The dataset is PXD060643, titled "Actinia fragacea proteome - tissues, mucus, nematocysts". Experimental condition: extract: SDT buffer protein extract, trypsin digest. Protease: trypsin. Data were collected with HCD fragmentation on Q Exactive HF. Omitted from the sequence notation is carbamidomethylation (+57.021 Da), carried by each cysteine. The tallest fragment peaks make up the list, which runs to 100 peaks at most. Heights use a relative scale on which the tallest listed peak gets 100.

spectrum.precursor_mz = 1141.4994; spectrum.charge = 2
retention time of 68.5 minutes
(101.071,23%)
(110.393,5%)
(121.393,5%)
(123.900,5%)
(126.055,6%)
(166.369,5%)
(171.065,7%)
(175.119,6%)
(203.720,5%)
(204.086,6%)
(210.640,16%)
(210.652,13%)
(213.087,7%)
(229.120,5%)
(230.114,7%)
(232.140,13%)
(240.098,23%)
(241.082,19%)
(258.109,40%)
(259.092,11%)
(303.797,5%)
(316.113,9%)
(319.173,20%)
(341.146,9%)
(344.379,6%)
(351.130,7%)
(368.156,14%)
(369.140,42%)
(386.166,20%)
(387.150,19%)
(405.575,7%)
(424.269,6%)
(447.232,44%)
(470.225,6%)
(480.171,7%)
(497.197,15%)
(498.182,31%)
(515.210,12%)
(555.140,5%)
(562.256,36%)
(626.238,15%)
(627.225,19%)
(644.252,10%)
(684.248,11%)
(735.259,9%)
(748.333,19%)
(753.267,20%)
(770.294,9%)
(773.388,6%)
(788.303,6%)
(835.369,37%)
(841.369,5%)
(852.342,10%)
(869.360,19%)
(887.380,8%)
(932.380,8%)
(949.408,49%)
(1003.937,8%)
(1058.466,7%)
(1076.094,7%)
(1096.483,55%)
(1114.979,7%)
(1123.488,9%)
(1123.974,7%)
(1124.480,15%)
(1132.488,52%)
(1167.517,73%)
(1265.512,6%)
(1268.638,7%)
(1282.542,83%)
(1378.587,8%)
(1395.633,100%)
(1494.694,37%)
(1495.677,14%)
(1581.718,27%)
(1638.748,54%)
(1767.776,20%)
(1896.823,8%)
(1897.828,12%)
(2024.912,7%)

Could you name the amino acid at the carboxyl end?
Arginine (R)

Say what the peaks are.
y1 +R 175.119; y2 +G 232.140; y3 +S 319.173; y4 +Q 447.232; y5 +D 562.256; y6 +W 748.333; y7 +S 835.369; y8 +N 949.408; y9 +F 1096.483; y10 +A 1167.517; y11 +D 1282.542; y12 +L 1395.633; y13 +V 1494.694; y14 +S 1581.718; y15 +G 1638.748; y16 +E 1767.776; y17 +E 1896.823; y18 +Q 2024.912; b2 +QE 258.109; b3 +Q 386.166; b4 +E 515.210; b5 +E 644.252; b7 +GS 788.303; b8 +V 887.380; y8-NH3 932.380; y11-NH3 1265.512; y12-NH3 1378.587; y18-H2O^2 1003.937; b2-H2O 240.098; b2-NH3 241.082; b3-H2O 368.156; b3-NH3 369.140; b4-H2O 497.197; b4-NH3 498.182; b5-H2O 626.238; b5-NH3 627.225; b6-NH3 684.248; b7-H2O 770.294; b8-H2O 869.360; a1 101.071; a2 230.114; parent-H2O^2 1132.488; LD internal 229.120; EE internal 259.092; EEG internal 316.113; EQE internal 387.150; y17 iso1 1897.828

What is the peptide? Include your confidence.
1. QEQEEGSVLDAFNSWDQSGR - 99%

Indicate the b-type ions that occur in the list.
b2, b3, b4, b5, b7 and b8.